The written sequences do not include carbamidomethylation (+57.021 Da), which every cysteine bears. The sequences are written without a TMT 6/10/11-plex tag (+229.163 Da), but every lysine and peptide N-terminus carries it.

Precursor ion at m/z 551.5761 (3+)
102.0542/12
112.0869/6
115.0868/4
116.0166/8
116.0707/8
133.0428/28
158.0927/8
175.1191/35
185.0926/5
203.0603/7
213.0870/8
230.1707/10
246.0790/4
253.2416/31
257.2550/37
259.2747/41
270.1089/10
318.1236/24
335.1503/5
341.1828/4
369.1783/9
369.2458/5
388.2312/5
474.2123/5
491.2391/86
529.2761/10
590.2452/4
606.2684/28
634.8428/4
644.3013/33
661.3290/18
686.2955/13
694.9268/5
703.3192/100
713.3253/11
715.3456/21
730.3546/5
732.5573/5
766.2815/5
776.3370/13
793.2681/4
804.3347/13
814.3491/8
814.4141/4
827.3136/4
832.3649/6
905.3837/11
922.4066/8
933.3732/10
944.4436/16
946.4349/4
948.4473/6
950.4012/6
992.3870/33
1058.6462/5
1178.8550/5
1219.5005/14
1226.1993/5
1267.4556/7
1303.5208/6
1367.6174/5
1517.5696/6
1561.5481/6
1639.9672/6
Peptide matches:
1) RCDCEPDGVCR - near certain, 99%
Molecular formula: C60[13C]4H106N21[15N]O23S3; Calculated monoisotopic mass: 1651.7068 Da; Precursor error: -0.2 ppm; Intensity explained: 64%; Cleavages seen: 9 of 10; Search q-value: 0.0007; Source protein: Uncharacterized protein (MGAL_10B001637, A0A8B6CB58); Residues: 119-129; Organism: Mytilus galloprovincialis; Neutral mass: 1651.706 Da; Residues the ladder does not order: C2-D3
Peak assignments: 102.05 -> imm(E) | 112.09 -> imm(R-NH3) | 133.04 -> imm(C(cam)) | 158.09 -> y1-NH3 | 175.12 -> y1 | 185.09 -> internal PD-CO | 213.09 -> internal PD | 230.17 -> intact tag | 270.11 -> internal PDG | 318.12 -> y2-NH3 | 335.15 -> y2 | 369.18 -> internal PDGV | 474.21 -> y4-NH3 | 491.24 -> y4 | 529.28 -> b2-NH3 | 606.27 -> y5 | 644.30 -> b3-NH3 | 661.33 -> b3 | 686.30 -> y6-NH3 | 703.32 -> y6 | 804.33 -> b4-NH3 | 814.35 -> y7-H2O | 832.36 -> y7 | 922.41 -> a5 | 933.37 -> b5-NH3 | 950.40 -> b5 | 992.39 -> y8 | 1219.50 -> b8 | 1267.46 -> y10

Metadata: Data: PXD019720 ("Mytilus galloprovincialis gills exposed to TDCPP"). The sample is from Mytilus galloprovincialis. Sample conditions: run type: fraction series; material: gills; mixed conditions: control, solvent control (acetone) and TDCPP 10 µg/L at 7 and 28 days; extract: high pH reversed-phase peptide fraction; fraction: fraction 1. The protease here was trypsin. Acquisition was done on LTQ Orbitrap Elite.